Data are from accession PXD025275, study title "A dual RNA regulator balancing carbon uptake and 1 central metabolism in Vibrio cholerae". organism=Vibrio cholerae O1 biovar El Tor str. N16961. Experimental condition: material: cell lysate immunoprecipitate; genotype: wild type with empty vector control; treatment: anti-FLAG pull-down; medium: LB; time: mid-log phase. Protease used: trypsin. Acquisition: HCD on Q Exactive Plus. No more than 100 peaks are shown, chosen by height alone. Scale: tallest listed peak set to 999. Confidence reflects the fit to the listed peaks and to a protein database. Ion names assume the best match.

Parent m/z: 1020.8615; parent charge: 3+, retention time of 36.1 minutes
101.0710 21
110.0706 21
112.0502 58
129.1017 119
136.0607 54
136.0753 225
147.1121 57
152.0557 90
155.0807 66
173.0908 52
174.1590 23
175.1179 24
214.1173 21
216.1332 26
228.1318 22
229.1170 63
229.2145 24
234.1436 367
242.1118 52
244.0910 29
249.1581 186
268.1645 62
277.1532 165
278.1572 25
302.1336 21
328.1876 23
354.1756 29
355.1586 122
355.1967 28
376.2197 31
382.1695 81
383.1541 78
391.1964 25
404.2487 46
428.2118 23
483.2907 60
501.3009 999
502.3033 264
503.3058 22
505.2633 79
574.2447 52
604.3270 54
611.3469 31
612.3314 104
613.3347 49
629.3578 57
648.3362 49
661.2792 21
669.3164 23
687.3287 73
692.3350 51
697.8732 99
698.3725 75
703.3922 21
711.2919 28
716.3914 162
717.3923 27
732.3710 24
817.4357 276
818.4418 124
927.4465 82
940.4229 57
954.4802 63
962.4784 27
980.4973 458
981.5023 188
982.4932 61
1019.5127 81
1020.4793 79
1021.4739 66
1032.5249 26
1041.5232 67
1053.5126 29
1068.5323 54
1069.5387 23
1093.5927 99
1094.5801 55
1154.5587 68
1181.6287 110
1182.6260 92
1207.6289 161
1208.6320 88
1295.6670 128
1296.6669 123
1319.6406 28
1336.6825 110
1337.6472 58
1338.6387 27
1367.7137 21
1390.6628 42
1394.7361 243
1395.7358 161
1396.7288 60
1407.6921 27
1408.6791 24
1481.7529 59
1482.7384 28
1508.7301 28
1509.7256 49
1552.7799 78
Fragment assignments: Imm-Q (101.07), Imm-H (110.07), y1-H2O (129.10), Imm-Y (136.08), y1 (147.11), internal PG (155.08), internal AT (173.09), internal VN (214.12), y2-H2O (216.13), internal NL (228.13), internal VE (229.12), y2 (234.14), internal EN (244.09), a2 (249.16), internal PGI (268.16), b2 (277.15), b2 iso1 (278.16), internal TAE (302.13), internal VEV (328.19), internal PGIS (355.20), b3 (376.22), internal NLY (391.20), y4 (404.25), internal AENL (428.21), y5-H2O (483.29), y5 (501.30), y5 iso1 (502.30), y5 iso2 (503.31), b4 (505.26), b5 (604.33), y6-H2O (611.35), y6-NH3 (612.33), y6-NH3 iso1 (613.33), y6 (629.36), b11++ (648.34), b12++ (697.87), b12++ iso1 (698.37), b6 (703.39), y7 (716.39), y7 iso1 (717.39), b13-H2O++ (732.37), b7 (817.44), b7 iso1 (818.44), y9-H2O (962.48), y9 (980.50), y9 iso1 (981.50), b19-NH3++ (1032.52), b9 (1068.53), b9 iso1 (1069.54), y10 (1093.59), b10 (1181.63), b10 iso1 (1182.63), y11 (1207.63), y11 iso1 (1208.63), b11 (1295.67), b11 iso1 (1296.67), y12-NH3 (1319.64), y12 (1336.68), y13-NH3 (1390.66), b12 (1394.74), b12 iso1 (1395.74), b12 iso2 (1396.73), y13 (1407.69), b13 (1481.75), y14 (1508.73), y14 iso1 (1509.73), b14 (1552.78)
Shortlist:
#1 YIVEVVNHNLNVSATAENLYTSQPGISK: near certain, 99%
Precursor mass error: +2.1 ppm
Explained intensity: 79%
Organism: Vibrio cholerae
Order taken from the database: Y1-I2, H8-N9, Y20-T21, G25-I26